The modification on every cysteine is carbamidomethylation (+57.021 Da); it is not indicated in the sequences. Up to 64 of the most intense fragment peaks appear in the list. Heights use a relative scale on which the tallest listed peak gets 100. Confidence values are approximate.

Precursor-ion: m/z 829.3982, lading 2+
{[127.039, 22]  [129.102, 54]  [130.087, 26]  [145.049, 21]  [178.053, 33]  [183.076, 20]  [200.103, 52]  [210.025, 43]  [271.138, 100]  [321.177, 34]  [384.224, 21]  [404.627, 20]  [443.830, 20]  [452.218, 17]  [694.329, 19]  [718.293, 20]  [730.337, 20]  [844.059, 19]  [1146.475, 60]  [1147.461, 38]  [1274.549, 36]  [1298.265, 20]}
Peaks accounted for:
- y3, 321.177
- y4, 452.218
- y11, 1146.475
- y13²⁺, 694.329
- b2, 200.103
- b3, 271.138
- b4, 384.224
- y1-H2O, 129.102
- y1-NH3, 130.087
- b2-NH3, 183.076
Candidate sequences:
- AQALKDSNTGGYMSSK, 90%
Elemental formula: C68H112N20O26S; Mass error: +2.5 ppm; Intensity explained: 56%; Cleavages seen: 6 of 15; Order taken from the database: A1-Q2, D6-Y12, S14-K16

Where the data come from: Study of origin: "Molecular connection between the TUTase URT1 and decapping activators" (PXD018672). Sample: Arabidopsis thaliana. The enzyme used for digestion was trypsin.